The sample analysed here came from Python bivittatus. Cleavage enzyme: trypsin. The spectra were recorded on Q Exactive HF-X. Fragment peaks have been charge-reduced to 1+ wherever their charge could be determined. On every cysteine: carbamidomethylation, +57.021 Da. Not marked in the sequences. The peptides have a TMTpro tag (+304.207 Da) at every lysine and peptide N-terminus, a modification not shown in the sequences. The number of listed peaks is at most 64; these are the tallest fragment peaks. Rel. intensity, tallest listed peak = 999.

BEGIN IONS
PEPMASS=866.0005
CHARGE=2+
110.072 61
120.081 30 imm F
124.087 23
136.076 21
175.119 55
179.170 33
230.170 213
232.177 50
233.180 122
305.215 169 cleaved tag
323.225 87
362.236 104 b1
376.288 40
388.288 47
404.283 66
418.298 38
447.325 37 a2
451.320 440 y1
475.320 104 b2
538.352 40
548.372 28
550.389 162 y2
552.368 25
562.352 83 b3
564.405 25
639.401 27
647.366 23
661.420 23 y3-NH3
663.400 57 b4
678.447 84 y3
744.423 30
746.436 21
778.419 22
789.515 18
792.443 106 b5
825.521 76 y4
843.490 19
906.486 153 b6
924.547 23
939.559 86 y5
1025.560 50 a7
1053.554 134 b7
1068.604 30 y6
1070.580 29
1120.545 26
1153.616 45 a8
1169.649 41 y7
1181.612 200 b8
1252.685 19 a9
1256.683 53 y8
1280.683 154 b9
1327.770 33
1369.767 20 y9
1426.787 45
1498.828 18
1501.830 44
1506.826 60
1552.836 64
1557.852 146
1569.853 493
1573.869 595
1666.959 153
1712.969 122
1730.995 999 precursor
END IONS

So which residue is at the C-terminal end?
Lysine, symbol K.

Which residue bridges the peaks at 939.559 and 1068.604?
Spacing 129.045 -> glutamate (E), residue mass 129.043.

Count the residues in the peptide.
Its length is 10 residues.

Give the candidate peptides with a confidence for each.
GLSTENFQVK
Confidence: very strong, 99%